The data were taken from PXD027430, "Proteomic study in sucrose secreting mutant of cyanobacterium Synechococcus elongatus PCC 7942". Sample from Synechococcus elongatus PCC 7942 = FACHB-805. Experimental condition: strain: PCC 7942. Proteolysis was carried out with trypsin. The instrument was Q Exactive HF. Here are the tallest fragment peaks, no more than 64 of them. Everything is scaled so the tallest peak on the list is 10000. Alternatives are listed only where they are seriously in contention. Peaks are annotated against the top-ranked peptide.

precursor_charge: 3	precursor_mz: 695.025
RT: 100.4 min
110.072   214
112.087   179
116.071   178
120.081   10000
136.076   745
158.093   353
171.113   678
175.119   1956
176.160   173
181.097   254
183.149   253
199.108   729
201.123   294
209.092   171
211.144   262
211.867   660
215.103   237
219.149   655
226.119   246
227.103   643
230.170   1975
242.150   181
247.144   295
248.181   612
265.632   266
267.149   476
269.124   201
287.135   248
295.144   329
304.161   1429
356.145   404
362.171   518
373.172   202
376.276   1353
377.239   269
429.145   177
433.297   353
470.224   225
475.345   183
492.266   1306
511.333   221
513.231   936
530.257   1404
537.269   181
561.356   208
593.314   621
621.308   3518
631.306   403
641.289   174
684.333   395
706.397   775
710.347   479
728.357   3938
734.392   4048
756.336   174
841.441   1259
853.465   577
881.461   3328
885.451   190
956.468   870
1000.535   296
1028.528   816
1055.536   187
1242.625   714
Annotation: y1 = 175.119; y2 = 304.161; y4 = 530.257; y4²⁺ = 265.632; y5 = 631.306; y6 = 728.357; y7 = 841.441; y8 = 956.468; y9 = 1055.536; b1 = 377.239; b2 = 492.266; b3 = 621.308; b4 = 734.392; b5 = 881.461; b6 = 1028.528; b8 = 1242.625; y1-NH3 = 158.093; y2-NH3 = 287.135; y4-NH3 = 513.231; y6-H2O = 710.347; y8-NH3²⁺ = 470.224; a3 = 593.314; a4 = 706.397; a5 = 853.465; a6 = 1000.535; internal PT-CO = 171.113; internal PT-H2O = 181.097; internal LP-CO = 183.149; internal PT = 199.108; internal PE-H2O = 209.092; internal LP = 211.144; internal VD = 215.103; internal FV-CO = 219.149; internal PE = 227.103; internal FV = 247.144; internal FF-CO = 267.149; internal FF = 295.144; internal PEE = 356.145; internal FVD = 362.171; internal EIFF = 537.269; imm R-NH3 = 112.087; imm F = 120.081; cleaved tag = 230.170
Ranked matches:
1. [+229.1629]-FDEIFFVDLPTPEER (confidence 0.99)
Mods: a TMT 6/10/11-plex tag on the N-terminus
Formula: C95[13C]4H144N19[15N]O29
Calculated mass: 2082.0513 Da
Matched intensity: 87%
From protein: Uncharacterized AAA domain-containing protein ycf46 (Synpcc7942_0417, Q31R70)
Location: 386-400
Observed mass: 2082.053 Da
Stretches of unproven order: P12-E13